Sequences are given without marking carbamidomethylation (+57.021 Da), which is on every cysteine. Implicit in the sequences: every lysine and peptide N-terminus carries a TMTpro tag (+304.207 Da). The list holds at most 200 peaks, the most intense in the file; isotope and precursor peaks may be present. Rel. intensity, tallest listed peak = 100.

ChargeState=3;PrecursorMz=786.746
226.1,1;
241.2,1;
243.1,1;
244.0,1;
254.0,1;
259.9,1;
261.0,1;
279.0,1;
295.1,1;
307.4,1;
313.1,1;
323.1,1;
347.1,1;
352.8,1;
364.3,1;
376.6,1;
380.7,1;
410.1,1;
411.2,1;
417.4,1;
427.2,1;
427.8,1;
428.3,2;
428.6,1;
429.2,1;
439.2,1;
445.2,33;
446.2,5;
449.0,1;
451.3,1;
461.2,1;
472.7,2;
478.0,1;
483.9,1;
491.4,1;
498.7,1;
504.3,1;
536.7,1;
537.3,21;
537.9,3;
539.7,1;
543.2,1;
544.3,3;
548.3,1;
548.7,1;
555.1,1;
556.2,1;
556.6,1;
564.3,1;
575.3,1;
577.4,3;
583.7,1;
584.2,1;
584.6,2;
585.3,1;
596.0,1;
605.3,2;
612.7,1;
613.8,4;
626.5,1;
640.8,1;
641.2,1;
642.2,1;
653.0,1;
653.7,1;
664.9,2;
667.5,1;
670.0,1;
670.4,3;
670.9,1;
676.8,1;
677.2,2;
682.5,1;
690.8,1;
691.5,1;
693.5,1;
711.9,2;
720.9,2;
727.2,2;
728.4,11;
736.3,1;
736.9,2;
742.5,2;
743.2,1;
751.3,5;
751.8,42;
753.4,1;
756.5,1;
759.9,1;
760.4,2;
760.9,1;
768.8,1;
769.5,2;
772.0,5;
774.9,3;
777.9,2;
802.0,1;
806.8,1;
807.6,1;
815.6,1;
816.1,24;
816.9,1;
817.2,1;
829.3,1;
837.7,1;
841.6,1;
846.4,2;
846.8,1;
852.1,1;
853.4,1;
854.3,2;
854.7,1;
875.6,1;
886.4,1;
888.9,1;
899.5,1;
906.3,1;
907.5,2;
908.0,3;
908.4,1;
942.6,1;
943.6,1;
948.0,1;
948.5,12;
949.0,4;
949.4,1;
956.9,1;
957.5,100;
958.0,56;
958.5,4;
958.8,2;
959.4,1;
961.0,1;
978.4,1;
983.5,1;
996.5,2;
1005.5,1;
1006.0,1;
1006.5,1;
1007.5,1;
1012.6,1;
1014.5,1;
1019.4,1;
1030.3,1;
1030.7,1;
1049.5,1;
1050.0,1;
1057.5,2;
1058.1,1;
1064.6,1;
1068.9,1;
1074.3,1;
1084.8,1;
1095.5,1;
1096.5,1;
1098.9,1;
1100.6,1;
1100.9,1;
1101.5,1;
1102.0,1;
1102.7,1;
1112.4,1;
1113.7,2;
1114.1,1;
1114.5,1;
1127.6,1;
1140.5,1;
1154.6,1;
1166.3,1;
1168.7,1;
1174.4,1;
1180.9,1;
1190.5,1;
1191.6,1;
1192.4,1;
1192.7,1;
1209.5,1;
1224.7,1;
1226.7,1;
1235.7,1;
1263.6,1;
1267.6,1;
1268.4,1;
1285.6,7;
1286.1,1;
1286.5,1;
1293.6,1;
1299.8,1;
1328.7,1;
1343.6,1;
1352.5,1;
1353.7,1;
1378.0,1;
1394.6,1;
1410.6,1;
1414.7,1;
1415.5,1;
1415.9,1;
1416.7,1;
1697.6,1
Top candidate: RALDALEPGTGSGTPSVPSQN, probability 0.99
Theoretical neutral mass: 2357.2148 Da | Bonds covered: 9 of 20 | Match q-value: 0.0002 | Species: Streptomyces formicae | Neutral mass: 2357.216 Da
Peak annotations: 445.2 is y4 | 544.3 is y5 | 728.4 is y7 | 1285.6 is y14 | 760.4 is b4 | 472.7 is b6^2 | 537.3 is b7^2 | 664.9 is b10^2 | 736.9 is b12^2 | 816.1 is b14^2 | 908.0 is b16^2 | 957.5 is b17^2 | 1113.7 is b20^2 | 742.5 is b4-18 | 948.5 is b17-18^2 | 446.2 is y4 M+1

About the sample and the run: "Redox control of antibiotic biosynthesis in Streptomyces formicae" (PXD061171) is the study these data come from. The sample is from Streptomyces formicae. Experimental condition: material: whole-cell biomass; medium: SFM agar; time: 5 days growth. Digested with trypsin. Instrument = Orbitrap Eclipse; fragmentation = CID. The fragment scans are low resolution (about ±0.5 m/z).